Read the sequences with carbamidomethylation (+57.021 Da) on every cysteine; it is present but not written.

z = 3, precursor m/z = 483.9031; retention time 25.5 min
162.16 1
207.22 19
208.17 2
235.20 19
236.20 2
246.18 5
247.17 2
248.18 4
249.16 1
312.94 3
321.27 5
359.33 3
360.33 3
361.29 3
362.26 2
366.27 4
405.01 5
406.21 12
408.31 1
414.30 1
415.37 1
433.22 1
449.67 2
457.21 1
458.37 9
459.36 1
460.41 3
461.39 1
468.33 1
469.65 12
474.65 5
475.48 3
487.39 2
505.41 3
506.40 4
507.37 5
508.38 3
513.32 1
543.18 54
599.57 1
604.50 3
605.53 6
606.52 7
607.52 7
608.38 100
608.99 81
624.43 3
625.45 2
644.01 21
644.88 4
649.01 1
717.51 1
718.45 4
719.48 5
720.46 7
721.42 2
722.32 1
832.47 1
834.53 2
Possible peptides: {"YAMFEAIHGSAPR": "almost certain, 99%"}
Formula: C65H96N18O18S
Monoisotopic mass: 1448.6871 Da
Mass error: +0.3 ppm
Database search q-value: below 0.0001
Measured neutral mass: 1448.687 Da
Order not fixed by the main ion series: E5-R13
Ions assigned: y11 2+ at 608.38, y10 2+ at 543.18, y12 2+ at 644.01, b2 at 235.20, a2 at 207.22, y9 2+ at 469.65, y11 3+ at 406.21, b3 at 366.27

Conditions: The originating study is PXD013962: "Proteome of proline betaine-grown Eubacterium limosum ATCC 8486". The sample was sourced from Eubacterium limosum. Experimental condition: strain: ATCC 8486; material: cells; medium: defined medium with 50 mM proline betaine; treatment: growth substrate proline betaine. Protein cleavage by trypsin. What were the spectra measured on? Orbitrap Fusion. Fragments were measured at unit resolution, so match them within 0.5 m/z.